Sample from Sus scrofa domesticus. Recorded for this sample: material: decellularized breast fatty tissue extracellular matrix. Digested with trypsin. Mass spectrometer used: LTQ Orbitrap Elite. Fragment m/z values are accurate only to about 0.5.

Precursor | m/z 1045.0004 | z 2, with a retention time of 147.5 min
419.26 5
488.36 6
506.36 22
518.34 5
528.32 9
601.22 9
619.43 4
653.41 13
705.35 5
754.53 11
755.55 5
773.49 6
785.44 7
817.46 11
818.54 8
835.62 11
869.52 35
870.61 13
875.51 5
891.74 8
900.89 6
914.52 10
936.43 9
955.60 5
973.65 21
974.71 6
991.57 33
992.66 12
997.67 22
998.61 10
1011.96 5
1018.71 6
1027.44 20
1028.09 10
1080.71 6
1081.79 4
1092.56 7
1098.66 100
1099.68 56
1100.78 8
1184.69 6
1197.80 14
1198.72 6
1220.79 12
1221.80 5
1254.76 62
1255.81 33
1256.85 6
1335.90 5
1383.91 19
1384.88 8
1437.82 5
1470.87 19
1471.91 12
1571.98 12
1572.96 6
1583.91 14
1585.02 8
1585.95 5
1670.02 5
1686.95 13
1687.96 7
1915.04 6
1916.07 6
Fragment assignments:
- 506.36: y4
- 653.41: y5 +F
- 754.53: y6 +T
- 869.52: y7 +D
- 997.67: y8 +Q
- 1098.66: y9 +T
- 1197.80: y10 +V
- 1254.76: y11 +G
- 1383.91: y12 +E
- 1470.87: y13 +S
- 1571.98: y14 +T
- 1686.95: y15 +D
- 900.89: y16²⁺ +L
- 936.43: y17²⁺ +A
- 518.34: b5
- 619.43: b6 +T
- 835.62: b8 +SE
- 991.57: b10 +GV
- 1092.56: b11 +T
- 1220.79: b12 +Q
- 1335.90: b13 +D
- 1583.91: b15 +TF
- 1915.04: b18 +SLM
- 488.36: y4-H2O
- 1080.71: y9-H2O
- 1670.02: y15-NH3
- 891.74: y16-H2O²⁺
- 817.46: b8-H2O
- 875.51: b9-NH3
- 973.65: b10-H2O
- 755.55: y6 isotope
- 870.61: y7 isotope
- 974.71: b10-H2O isotope
- 992.66: b10 isotope
- 998.61: y8 isotope
- 1081.79: y9-H2O isotope
- 1099.68: y9 isotope
- 1198.72: y10 isotope
- 1221.80: b12 isotope
- 1255.81: y11 isotope
- 1384.88: y12 isotope
- 1471.91: y13 isotope
- 1572.96: y14 isotope
- 1585.02: b15 isotope
- 1687.96: y15 isotope
- 1916.07: b18 isotope
First choice: AFALDTSEGVTQDTFSLMR (confidence 0.99)
Modifications: none | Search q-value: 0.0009 | Measured neutral mass: 2087.986 Da | Cleavage: one end was not made by the enzyme | Order not fixed by the main ion series: A1-F2, S16-M18